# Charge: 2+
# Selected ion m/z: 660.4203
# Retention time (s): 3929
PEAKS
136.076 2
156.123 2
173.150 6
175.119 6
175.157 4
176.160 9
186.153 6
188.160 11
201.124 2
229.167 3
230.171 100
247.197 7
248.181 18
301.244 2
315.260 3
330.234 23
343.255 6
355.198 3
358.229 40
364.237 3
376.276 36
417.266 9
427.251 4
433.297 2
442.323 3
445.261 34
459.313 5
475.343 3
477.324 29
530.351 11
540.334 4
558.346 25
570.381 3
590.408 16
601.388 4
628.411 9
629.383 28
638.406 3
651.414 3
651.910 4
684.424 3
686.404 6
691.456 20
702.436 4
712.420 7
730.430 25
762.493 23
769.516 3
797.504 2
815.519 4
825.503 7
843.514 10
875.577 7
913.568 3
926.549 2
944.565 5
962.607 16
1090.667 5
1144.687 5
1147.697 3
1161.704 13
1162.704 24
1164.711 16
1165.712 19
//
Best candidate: [TMT6plex]-QSLATLTK[TMT6plex] - very high
Mods: a TMT 6/10/11-plex tag on the N-terminus and a TMT 6/10/11-plex tag on K8 | Intensity explained: 70% | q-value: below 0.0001 | Stretches of unproven order: none
Matched peaks: 201.12 internal-SL, 230.17 cleaved tag, 330.23 a(1), 358.23 b(1), 376.28 y(1), 417.27 a(2), 427.25 b(2)-H2O, 445.26 b(2), 459.31 y(2)-H2O, 477.32 y(2), 530.35 a(3), 540.33 b(3)-H2O, 558.35 b(3), 590.41 y(3), 601.39 a(4), 629.38 b(4), 651.41 precursor-H2O++, 651.91 precursor-NH3++, 691.46 y(4), 702.44 a(5), 712.42 b(5)-H2O, 730.43 b(5), 762.49 y(5), 815.52 a(6), 825.50 b(6)-H2O, 843.51 b(6), 875.58 y(6), 926.55 b(7)-H2O, 944.57 b(7), 962.61 y(7)

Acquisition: Species sampled: Mus musculus. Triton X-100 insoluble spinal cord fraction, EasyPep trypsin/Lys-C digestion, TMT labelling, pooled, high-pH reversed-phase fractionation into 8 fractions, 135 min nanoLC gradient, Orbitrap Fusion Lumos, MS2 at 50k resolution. Conditions of this sample: material: spinal cord, Triton X-100 insoluble fraction; extract: 0.5% Triton X-100 insoluble fraction. The digestion used trypsin. Note that the instrument was Orbitrap Fusion Lumos.